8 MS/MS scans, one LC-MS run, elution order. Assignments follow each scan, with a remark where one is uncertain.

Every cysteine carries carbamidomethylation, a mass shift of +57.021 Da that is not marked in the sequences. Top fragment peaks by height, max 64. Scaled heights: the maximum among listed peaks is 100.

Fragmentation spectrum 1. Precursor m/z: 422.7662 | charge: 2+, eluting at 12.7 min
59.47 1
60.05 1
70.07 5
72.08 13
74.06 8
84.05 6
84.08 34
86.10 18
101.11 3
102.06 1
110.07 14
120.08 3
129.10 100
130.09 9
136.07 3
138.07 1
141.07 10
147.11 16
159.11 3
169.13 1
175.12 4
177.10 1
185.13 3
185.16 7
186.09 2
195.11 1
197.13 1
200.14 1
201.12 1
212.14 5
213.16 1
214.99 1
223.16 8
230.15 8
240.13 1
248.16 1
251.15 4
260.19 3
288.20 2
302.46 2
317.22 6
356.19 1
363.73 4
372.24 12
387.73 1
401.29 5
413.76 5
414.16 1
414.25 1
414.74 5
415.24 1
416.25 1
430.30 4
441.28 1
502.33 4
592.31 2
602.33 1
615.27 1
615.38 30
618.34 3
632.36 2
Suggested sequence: TKGQIGLK
Confidence: 0.95
Calculated monoisotopic mass: 843.5178 Da; Share of listed intensity explained: 68%; Backbone bonds with an ion: 6 of 7
Fragment assignments: [(74.06, "a1"), (84.05, "imm. Q-NH3"), (84.08, "imm. K-NH3"), (86.10, "imm. L/I"), (101.11, "imm. K"), (129.10, "y1-H2O"), (130.09, "y1-NH3"), (147.11, "y1"), (212.14, "b2-H2O"), (230.15, "b2"), (260.19, "y2"), (317.22, "y3"), (356.19, "int GQIG"), (363.73, "y7-NH3 2+"), (372.24, "y7 2+"), (413.76, "parent-H2O 2+"), (414.25, "parent-NH3 2+"), (430.30, "y4"), (615.38, "y6")]

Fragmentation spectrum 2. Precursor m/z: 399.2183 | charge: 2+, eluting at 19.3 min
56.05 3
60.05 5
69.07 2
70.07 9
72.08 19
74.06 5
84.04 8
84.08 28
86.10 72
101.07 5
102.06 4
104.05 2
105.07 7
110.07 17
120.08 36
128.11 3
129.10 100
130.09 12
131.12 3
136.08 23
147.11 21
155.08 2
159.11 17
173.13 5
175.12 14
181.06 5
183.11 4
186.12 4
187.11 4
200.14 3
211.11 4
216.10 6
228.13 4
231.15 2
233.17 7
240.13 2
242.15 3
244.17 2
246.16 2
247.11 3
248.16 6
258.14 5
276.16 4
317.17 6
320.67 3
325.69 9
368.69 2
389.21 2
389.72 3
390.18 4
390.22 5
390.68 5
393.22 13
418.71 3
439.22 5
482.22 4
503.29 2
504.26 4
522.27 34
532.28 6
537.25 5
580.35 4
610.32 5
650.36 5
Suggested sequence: unidentified

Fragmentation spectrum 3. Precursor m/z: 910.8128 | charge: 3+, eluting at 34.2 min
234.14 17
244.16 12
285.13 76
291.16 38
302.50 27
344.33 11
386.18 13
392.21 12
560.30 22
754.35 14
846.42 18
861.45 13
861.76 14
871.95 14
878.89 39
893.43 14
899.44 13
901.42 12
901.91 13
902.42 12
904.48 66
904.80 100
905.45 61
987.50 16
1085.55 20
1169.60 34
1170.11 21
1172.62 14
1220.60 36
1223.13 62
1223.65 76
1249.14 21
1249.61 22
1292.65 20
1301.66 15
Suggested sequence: none found

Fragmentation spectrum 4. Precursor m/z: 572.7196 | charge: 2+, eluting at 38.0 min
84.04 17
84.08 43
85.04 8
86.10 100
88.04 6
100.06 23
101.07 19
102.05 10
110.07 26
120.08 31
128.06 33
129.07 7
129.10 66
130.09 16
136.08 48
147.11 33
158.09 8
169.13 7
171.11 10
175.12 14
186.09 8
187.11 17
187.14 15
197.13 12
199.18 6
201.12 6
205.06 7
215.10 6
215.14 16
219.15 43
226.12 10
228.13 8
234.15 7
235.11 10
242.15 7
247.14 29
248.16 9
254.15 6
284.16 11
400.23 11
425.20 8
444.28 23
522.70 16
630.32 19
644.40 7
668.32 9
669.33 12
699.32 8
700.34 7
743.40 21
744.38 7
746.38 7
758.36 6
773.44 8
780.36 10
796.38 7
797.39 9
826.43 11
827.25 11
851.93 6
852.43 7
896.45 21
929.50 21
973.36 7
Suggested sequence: no confident match

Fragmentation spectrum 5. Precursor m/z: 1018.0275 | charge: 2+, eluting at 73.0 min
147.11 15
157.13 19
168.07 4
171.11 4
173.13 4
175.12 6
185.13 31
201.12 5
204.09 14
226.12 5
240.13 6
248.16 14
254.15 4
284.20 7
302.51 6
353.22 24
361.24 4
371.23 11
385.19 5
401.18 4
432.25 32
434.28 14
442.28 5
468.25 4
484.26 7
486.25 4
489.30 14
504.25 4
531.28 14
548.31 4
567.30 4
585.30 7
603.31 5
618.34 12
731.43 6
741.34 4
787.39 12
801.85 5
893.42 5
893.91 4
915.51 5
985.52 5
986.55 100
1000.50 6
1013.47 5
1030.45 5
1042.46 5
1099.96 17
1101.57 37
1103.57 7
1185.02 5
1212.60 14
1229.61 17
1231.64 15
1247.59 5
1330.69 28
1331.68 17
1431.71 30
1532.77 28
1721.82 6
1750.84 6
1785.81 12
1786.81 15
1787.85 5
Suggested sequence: unidentified

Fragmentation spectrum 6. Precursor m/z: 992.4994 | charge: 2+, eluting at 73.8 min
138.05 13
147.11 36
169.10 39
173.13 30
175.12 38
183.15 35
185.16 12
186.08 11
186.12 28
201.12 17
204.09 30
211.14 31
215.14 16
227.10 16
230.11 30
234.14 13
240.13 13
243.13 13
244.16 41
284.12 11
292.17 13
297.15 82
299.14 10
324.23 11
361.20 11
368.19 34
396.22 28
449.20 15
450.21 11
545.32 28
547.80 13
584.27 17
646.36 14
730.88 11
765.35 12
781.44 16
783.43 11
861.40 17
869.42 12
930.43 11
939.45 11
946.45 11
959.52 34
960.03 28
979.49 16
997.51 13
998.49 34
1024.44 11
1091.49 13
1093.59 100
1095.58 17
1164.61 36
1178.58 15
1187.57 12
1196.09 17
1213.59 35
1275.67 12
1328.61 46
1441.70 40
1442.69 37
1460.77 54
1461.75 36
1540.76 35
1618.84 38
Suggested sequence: not identified

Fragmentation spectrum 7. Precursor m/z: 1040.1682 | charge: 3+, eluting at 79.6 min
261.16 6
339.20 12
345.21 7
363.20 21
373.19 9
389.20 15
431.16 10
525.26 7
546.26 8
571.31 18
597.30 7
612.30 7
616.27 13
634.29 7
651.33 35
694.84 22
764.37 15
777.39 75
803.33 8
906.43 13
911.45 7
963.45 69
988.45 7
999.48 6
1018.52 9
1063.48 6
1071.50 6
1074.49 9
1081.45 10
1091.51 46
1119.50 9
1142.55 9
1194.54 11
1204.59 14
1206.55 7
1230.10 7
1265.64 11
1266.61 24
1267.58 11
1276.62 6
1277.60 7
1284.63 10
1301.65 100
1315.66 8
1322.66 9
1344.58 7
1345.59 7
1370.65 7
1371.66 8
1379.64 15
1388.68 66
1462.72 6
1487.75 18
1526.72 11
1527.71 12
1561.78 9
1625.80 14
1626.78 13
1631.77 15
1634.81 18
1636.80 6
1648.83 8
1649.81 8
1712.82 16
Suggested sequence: no reliable match

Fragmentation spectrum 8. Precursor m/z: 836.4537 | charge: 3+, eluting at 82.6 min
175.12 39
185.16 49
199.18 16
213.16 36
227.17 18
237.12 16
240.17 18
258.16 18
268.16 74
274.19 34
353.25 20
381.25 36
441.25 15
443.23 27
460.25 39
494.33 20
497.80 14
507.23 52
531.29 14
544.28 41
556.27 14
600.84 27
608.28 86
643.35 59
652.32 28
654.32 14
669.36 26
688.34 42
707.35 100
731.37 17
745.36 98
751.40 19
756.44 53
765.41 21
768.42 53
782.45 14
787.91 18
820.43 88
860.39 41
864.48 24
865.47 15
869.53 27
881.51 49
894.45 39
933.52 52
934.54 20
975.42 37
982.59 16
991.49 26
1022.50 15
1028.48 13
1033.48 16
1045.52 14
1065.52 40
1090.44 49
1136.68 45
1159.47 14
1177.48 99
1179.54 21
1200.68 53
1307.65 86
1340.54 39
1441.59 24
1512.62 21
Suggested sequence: unassigned
Several fragments fit a peptide of similar m/z: IVENVNVIIATYSDDDGPMGEVR/3 at m/z 836.07, with y1 175.12, b2 213.16, y2 274.19, y4 460.25, b6 669.36, y6 688.34, y7 745.36, b7 768.42, y8 860.39, b8 881.51, y9 975.42, y11 1177.48, y12 1340.54, y13 1441.59, y14 1512.62

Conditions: Sample species: Nasonia vitripennis. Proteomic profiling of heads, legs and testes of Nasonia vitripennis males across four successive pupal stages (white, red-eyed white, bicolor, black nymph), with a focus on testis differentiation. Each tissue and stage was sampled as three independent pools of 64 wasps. Peptides were produced with trypsin as the protease. Source instrument: Q Exactive HF.